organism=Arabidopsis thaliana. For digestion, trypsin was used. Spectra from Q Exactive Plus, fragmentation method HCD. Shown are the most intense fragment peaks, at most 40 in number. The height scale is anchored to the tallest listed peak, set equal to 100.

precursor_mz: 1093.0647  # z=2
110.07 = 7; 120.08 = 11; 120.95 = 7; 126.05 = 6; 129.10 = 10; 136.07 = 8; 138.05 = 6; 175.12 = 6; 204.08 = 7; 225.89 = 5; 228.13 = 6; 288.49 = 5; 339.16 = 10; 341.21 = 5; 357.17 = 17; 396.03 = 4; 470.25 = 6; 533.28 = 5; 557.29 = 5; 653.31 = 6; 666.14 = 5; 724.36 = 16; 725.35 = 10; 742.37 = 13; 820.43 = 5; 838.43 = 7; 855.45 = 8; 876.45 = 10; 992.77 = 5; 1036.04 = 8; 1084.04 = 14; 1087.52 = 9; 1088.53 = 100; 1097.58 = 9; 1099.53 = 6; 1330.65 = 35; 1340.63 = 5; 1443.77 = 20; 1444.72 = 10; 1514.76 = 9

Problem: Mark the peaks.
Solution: y1 (175.12), y4 (533.28), y7 (876.45), y9 (1088.53), y10 (1330.65), y11 (1443.77), y12 (1514.76), b3 (357.17), b4 (470.25), b5 (557.29), b7 (742.37), b8 (855.45), b9 (1097.58), b3-H2O (339.16), b6-H2O (653.31), b7-H2O (724.36), b7-NH3 (725.35), b8-NH3 (838.43), parent-H2O²⁺ (1084.04), int LN (228.13), int LNL (341.21)

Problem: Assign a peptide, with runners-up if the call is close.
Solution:
- ELNLSNAIK[GG]PDLTEWTAR (99%)

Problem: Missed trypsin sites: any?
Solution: The peptide contains none.

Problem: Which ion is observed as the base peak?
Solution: The signal at m/z 1088.53 is annotated y9: the last 9 residues (PDLTEWTAR), charge 1+.